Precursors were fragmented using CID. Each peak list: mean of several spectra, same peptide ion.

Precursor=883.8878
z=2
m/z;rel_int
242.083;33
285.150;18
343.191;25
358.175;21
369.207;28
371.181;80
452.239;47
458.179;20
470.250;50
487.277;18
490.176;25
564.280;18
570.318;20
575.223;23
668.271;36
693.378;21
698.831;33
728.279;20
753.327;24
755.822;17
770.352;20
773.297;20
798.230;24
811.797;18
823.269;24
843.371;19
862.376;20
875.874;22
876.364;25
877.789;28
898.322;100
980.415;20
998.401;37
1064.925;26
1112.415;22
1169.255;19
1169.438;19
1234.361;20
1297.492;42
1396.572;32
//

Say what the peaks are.
y5 (668.27); y7 (898.32); y9 (1112.42); y10 (1169.44); y11 (1297.49); y12 (1396.57); b3 (371.18); b4 (470.25); b7 (770.35); b4-H2O (452.24); b7-NH3 (753.33); a3 (343.19); int VQG (285.15)

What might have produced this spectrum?
EQIVQGDVDDM[+15.9949]M[+15.9949]AQR [almost certain]

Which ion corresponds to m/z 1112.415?
The signal at m/z 1112.415 is annotated y9: the last 9 residues (DVDDMMAQR), charge 1+.

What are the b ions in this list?
b3, b4 and b7.

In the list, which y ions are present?
y5, y7, y9, y10, y11 and y12.

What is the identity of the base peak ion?
m/z 898.322 is identified as y7, representing the last 7 residues (DDMMAQR), charge 1+.